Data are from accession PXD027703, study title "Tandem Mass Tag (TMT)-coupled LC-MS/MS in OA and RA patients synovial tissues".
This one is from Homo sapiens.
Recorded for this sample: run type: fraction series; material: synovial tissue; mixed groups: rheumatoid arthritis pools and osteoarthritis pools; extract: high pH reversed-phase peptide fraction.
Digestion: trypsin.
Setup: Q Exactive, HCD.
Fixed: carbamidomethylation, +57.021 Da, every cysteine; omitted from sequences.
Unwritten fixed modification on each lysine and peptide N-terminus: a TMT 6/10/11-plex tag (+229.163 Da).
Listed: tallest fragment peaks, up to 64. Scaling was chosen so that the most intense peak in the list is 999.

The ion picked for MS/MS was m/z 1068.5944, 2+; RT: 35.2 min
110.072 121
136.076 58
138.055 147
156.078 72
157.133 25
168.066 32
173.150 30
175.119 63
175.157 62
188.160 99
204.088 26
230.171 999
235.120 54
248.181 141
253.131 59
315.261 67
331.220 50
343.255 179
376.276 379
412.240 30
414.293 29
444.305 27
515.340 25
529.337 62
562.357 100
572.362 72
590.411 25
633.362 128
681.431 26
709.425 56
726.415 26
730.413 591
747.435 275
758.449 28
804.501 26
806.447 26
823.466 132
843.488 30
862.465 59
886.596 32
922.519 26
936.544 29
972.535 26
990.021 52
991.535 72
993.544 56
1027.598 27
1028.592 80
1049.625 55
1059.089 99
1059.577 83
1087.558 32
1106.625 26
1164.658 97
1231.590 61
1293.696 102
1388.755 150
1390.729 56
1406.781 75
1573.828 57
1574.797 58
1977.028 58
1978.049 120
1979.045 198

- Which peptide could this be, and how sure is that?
  IATGHNIIDELPPCK
P(correct): 90%

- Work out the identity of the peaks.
  y1+: 376.276
y3+: 633.362
y4+: 730.413
y5+: 843.488
y6+: 972.535
y7+: 1087.558
b1+: 343.255
b2+: 414.293
b3+: 515.340
b4+: 572.362
b5+: 709.425
b6+: 823.466
b7+: 936.544
b8+: 1049.625
b9+: 1164.658
b10+: 1293.696
b11+: 1406.781
b6-NH3+: 806.447
b11-H2O+: 1388.755
a1+: 315.261
p-H2O++: 1059.577
imm. H: 110.072
whole tag: 230.171

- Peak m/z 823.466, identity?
  Peak at m/z 823.466, assigned b6+: the first 6 residues (IATGHN), charge 1+.

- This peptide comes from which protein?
  Synaptophysin-like protein 1 (SYPL1, Q16563), residues 180 to 194.